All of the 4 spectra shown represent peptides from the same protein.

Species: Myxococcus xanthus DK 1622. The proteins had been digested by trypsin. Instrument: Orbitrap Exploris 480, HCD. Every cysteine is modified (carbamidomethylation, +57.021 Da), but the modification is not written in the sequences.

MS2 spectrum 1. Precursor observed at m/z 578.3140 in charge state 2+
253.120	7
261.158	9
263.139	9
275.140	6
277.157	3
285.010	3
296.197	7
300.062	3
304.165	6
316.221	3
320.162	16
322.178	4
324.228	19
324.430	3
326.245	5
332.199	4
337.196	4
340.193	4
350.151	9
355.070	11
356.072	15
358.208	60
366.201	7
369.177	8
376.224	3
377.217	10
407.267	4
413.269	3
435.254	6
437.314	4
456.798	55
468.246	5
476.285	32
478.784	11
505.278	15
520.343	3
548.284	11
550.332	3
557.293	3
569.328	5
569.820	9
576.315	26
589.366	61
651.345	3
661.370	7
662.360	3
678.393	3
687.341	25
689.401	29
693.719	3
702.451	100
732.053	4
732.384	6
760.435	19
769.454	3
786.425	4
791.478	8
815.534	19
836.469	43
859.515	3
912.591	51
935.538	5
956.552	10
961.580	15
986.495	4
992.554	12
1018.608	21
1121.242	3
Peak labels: 261.158 -> y3 +GGK | 358.208 -> y4 +P | 505.278 -> y5 +F | 576.315 -> y6 +A | 689.401 -> y7 +L | 836.469 -> y8 +F | 935.538 -> y9 +V | 992.554 -> y10 +G | 320.162 -> b3 +YGV | 651.345 -> b6 +FLA | 304.165 -> internal-GVF | 332.199 -> internal-FLA
Likeliest peptide: YGVFLAFPGGK
Confidence in the match: 99%

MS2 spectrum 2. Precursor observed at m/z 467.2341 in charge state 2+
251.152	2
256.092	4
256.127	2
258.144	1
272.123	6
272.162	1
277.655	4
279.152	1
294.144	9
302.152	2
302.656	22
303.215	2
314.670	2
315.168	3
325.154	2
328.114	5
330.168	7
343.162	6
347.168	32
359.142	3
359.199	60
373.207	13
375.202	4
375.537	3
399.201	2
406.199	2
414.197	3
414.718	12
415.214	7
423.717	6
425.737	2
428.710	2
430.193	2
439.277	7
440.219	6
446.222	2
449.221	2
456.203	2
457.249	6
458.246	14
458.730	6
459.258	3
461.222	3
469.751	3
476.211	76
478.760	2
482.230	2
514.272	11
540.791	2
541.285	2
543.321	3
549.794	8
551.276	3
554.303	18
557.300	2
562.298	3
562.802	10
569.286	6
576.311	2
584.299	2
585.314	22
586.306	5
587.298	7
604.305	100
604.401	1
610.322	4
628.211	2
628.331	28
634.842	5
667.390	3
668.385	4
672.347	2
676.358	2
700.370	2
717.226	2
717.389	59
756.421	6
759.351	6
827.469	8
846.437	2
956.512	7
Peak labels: 347.168 -> y3 +GDR | 476.211 -> y4 +E | 604.305 -> y5 +K | 302.656 -> y5²⁺ | 717.389 -> y6 +I | 359.199 -> y6²⁺ | 846.437 -> y7 +E | 423.717 -> y7²⁺ | 330.168 -> b3 +SEI | 587.298 -> b5 +KE | 759.351 -> b7 +GD | 294.144 -> y5-NH3²⁺ | 700.370 -> y6-NH3 | 414.718 -> y7-H2O²⁺ | 258.144 -> internal-KE | 315.168 -> internal-KEG | 430.193 -> internal-KEGD
Likeliest peptide: SEIKEGDR
Confidence in the match: 99%

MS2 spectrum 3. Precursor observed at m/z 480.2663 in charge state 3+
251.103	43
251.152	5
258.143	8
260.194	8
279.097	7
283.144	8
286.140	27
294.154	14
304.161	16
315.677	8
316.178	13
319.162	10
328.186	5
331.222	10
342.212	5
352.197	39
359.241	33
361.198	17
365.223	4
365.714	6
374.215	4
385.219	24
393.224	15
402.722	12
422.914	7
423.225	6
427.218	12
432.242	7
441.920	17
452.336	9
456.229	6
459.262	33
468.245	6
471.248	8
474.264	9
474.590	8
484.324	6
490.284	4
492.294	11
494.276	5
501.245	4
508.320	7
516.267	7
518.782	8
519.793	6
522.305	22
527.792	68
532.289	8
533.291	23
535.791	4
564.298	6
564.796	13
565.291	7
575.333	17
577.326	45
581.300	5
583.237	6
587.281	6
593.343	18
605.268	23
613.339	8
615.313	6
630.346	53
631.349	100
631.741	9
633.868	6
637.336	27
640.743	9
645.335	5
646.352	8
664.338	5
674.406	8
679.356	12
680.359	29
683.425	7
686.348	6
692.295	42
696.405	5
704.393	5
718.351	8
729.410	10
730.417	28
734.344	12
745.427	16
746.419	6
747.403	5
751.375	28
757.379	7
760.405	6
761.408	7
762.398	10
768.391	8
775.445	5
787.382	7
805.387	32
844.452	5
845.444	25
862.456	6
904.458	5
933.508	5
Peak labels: 331.222 -> y2 +RR | 402.722 -> y7²⁺ | 459.262 -> y8²⁺ +I | 527.792 -> y9²⁺ +H | 577.326 -> y10²⁺ +V | 385.219 -> y10³⁺ | 633.868 -> y11²⁺ +L | 422.914 -> y11³⁺ | 441.920 -> y12³⁺ +G | 286.140 -> b3 +DGL | 518.782 -> y9-H2O²⁺ | 258.143 -> a3 | 474.264 -> parent-H2O³⁺ | 474.590 -> parent-NH3³⁺
Likeliest peptide: DGLVHISALSDRR
Confidence in the match: 90%

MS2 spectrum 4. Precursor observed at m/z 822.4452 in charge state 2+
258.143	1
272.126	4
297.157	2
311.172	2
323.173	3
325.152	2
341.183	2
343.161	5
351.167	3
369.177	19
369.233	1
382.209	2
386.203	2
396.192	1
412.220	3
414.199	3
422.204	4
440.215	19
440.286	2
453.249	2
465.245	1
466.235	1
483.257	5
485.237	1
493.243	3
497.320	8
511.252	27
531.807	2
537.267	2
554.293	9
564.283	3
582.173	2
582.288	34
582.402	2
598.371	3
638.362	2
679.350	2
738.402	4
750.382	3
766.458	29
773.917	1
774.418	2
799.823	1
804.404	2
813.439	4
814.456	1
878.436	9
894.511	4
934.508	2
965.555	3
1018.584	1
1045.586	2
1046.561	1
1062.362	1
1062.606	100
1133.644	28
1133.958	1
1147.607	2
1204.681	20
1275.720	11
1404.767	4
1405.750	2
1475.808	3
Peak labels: 497.320 -> y4 | 598.371 -> y5 +T | 766.458 -> y7 +PA | 894.511 -> y8 +Q | 965.555 -> y9 +A | 1062.606 -> y10 +P | 531.807 -> y10²⁺ | 1133.644 -> y11 +A | 1204.681 -> y12 +A | 1275.720 -> y13 +A | 638.362 -> y13²⁺ | 1404.767 -> y14 +E | 1475.808 -> y15 +A | 738.402 -> y15²⁺ | 773.917 -> y16²⁺ +A | 369.177 -> b4 | 440.215 -> b5 +A | 511.252 -> b6 +A | 582.288 -> b7 +A | 750.382 -> b9 +PA | 878.436 -> b10 +Q | 1045.586 -> y10-NH3 | 351.167 -> b4-H2O | 422.204 -> b5-H2O | 493.243 -> b6-H2O | 564.283 -> b7-H2O | 341.183 -> a4 | 412.220 -> a5 | 483.257 -> a6 | 554.293 -> a7 | 813.439 -> parent-H2O²⁺ | 272.126 -> internal-AAE | 297.157 -> internal-PAQ | 311.172 -> internal-AAAP | 343.161 -> internal-AAEA | 465.245 -> internal-PAQPA | 774.418 -> y16²⁺+i
Likeliest peptide: PAAEAAAPAQPATPRPK
Confidence in the match: 99%

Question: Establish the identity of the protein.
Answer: Ribosomal protein S1 family protein (MXAN_3559, Q1D6H1).

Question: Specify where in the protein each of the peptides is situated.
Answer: SEIKEGDR (334-341), DGLVHISALSDRR (363-375), PAAEAAAPAQPATPRPK (423-439), YGVFLAFPGGK (454-464).

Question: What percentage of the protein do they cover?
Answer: 9%, that is 49 of 548 residues.